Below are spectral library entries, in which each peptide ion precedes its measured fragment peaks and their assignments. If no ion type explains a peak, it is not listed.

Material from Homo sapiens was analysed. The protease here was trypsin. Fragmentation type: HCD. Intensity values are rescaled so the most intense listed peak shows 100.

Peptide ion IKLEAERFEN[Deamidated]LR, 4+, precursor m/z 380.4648
> 215.139=4 internal LE-CO
> 242.186=5 b2+
> 243.134=3 internal LE
> 271.176=5 y2-NH3+
> 288.203=100 y2+
> 385.221=3 y3-H2O+
> 403.231=7 y3+
> 418.225=5 y6++
> 469.253=28 y11+++
> 473.741=3 y7-H2O++
> 482.745=8 y7++
> 518.265=18 y8++
> 532.270=4 y4+
> 548.246=4 internal RFEN[Deamidated]
> 573.782=8 y9-H2O++
> 582.786=22 y9++
> 630.317=3 y10-H2O++
> 630.824=4 y10-H2O++ isotope
> 639.328=37 y10++
> 679.339=3 y5+
ID confidence: near certain, 99%